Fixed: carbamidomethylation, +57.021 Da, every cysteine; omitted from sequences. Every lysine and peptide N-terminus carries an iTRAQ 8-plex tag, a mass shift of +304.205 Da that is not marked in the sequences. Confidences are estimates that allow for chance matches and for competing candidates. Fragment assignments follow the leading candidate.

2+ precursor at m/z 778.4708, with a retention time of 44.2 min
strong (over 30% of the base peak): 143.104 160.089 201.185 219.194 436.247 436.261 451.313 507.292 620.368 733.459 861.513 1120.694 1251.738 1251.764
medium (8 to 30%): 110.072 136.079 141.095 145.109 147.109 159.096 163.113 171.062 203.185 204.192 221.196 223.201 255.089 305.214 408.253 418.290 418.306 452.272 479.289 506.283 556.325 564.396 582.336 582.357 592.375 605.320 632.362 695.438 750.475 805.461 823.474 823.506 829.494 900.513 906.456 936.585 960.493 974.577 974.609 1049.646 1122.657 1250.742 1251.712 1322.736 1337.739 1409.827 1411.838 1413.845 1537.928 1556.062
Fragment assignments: y1 +K at 451.313, y2 +M at 582.357, y3 +I at 695.438, y4 +Q at 823.506, y5 +L at 936.585, y7 +AI at 1120.694, b1 +M at 436.247, b2 +A at 507.292, b3 +I at 620.368, b4 +L at 733.459, b5 +Q at 861.513, b6 +I at 974.609, a1 at 408.253, a2 at 479.289, a3 at 592.375, intact tag at 305.214
ID: MAILQIMK
ID confidence: 99%
Modifications: only the fixed ones
Matched intensity: 39%
Bonds covered: 7 of 7
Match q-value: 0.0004

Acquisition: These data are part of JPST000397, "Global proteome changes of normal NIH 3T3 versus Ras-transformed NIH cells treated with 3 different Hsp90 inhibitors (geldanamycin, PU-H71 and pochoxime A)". Taxon: Mus musculus. Sample conditions: material: cultured fibroblast cells; time: 24 h treatment; medium: DMEM with 10% fetal bovine serum; mixed in run: normal NIH-3T3 and Ras-transformed NIH-3T3 cells treated with vehicle (DMSO), geldanamycin, PU-H71 or pochoxime A. Digestion enzyme: trypsin. Instrument: TripleTOF 5600.